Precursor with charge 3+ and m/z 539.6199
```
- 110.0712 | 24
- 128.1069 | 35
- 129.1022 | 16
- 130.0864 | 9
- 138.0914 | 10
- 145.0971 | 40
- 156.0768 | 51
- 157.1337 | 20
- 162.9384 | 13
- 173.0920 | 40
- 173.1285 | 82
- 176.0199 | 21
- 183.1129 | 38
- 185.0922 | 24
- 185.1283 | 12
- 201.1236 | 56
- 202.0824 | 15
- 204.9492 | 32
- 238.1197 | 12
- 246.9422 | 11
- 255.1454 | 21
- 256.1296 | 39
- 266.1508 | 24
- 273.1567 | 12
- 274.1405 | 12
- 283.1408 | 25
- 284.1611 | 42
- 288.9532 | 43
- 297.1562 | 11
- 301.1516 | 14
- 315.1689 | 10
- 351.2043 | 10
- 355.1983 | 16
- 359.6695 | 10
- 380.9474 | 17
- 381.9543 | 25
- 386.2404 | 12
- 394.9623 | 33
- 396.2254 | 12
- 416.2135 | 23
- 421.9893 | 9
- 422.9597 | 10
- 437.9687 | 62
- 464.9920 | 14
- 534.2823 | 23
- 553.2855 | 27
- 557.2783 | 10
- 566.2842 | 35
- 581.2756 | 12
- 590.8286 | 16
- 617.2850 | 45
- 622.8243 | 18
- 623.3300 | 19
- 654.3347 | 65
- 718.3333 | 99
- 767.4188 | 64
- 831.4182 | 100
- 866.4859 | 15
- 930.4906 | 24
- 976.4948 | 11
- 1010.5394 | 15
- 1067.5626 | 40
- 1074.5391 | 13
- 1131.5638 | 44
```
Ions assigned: y7 at 831.4182 | y6 at 718.3333 | a2 at 173.1285 | y6-CH4SO at 654.3347 | y7-CH4SO at 767.4188 | b2 at 201.1236 | y1 at 156.0768 | y5 at 617.2850 | y11 at 1131.5638 | b3-H2O at 284.1611 | y11-CH4SO at 1067.5626 | int(TA) at 173.0920 | int(TA-CO) at 145.0971 | int(TTA-H2O) at 256.1296 | b2-H2O at 183.1129 | y11 2+ at 566.2842 | y5-CH4SO at 553.2855 | Imm-H at 110.0712 | y8 at 930.4906 | y11-CH4SO 2+ at 534.2823 | y7 2+ at 416.2135 | int(AL-CO) at 157.1337 | y12 2+ 13C at 623.3300 | y12 2+ at 622.8243 | b4-H2O at 355.1983 | y12-CH4SO 2+ at 590.8286 | y8-CH4SO at 866.4859 | y10-CH4SO at 1010.5394 | int(GGS) at 202.0824 | int(GGSV) at 301.1516 | y10 at 1074.5391 | int(AL) at 185.1283 | int(TTA) at 274.1405 | y11-H2O 2+ at 557.2783 | y6 2+ at 359.6695 | int(LGGS) at 315.1689
Match: VTTALGGSVLTGRTM(ox)H (confident)
Modifications: oxidation on M15
Matched intensity: 69%
Bonds covered: 9 of 15
From protein: GATOR2 complex protein WDR24 (WDR24, Q96S15)
Measured neutral mass: 1615.838 Da
Termini: one end was not made by the enzyme

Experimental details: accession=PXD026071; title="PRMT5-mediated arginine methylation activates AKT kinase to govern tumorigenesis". In terms of species, the sample is from Homo sapiens. Sample details: strain: HEK293T; material: cells; genotype: HA-AKT1 overexpression; time: 48 h post transfection; extract: HA immunoprecipitation, AKT1 gel band. Digested with trypsin. Mass spectrometer: Orbitrap Fusion Lumos. Fragmentation method: HCD.